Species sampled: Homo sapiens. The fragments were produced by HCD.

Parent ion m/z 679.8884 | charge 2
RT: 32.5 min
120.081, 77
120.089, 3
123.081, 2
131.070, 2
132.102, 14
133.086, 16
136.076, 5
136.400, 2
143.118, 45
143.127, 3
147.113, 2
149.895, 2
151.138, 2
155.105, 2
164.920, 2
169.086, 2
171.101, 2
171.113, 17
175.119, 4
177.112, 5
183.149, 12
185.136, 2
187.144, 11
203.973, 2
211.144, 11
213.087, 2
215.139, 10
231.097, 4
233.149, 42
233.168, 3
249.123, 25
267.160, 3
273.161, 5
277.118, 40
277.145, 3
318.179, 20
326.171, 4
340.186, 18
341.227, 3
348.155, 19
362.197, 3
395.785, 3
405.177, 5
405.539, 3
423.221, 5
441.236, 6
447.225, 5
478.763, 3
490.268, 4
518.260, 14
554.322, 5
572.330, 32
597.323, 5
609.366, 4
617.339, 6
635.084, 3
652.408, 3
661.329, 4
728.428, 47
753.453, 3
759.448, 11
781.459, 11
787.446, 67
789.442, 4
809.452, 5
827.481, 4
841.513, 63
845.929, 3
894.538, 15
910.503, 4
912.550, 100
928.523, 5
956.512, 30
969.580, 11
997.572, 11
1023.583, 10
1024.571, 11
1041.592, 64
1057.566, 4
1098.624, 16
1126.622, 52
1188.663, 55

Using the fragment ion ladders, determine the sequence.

Taking the precursor at m/z 679.8884 with its charge of 2+, we get a neutral mass of 1357.762 Da.

y-ion ladder, read starting at the C-terminus, from H2O plus a proton (19.018):
y1 132.102: +113.084 = L/I
y2 233.149: +101.047 = T
y3 362.197: +129.048 = E
y5 572.330: +210.133 = a gap, perhaps L/I + P
y6 728.428: +156.098 = R
y7 841.513: +113.085 = L/I
y8 912.550: +71.037 = A
y9 1041.592: +129.042 = E
y10 1188.663: +147.071 = F
Step from the final y ion to the whole peptide (MH+): 170.11 = a gap, perhaps A + V, or G + L/I

Series: b; read from: N-terminus; start: a proton (1.007):
b2 171.113: +170.106 = a gap, perhaps A + V, or G + L/I
b3 318.179: +147.066 = F
b4 447.225: +129.046 = E
b5 518.260: +71.035 = A
b7 787.446: +269.186 = a gap, perhaps L/I + R
b9 997.572: +210.126 = a gap, perhaps L/I + P
b10 1126.622: +129.050 = E
Last b ion to MH+ minus water: 214.14 = a gap, perhaps L/I + T

The steps fix {170.106}FEALR{210.126}ETL, where a mass stands for residues that they leave open. L stands for leucine or isoleucine, which have the same mass.

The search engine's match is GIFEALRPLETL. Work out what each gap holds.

Gap 170.106 -> GI (170.106)
Gap 210.126 -> PL (210.137)
Whole peptide: calculated 1357.761 Da, measured 1357.762.

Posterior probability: 99%
Peak assignments: immonium F 120.081, y1 132.102, a2 143.118, b2 171.113, PL-28 internal 183.149, PL internal 211.144, ET-18 internal 213.087, y2-18 215.139, ET internal 231.097, y2 233.149, FE-28 internal 249.123, FE internal 277.118, b3 318.179, PLE internal 340.186, ALR internal 341.227, FEA internal 348.155, y3 362.197, PLET internal 441.236, b4 447.225, a5 490.268, b5 518.260, y5-18 554.322, y5 572.330, y6 728.428, a7 759.448, b7 787.446, y7 841.513, y8-18 894.538, y8 912.550, a9 969.580, b9 997.572, y9-18 1023.583, y9-17 1024.571, y9 1041.592, a10 1098.624, b10 1126.622, y10 1188.663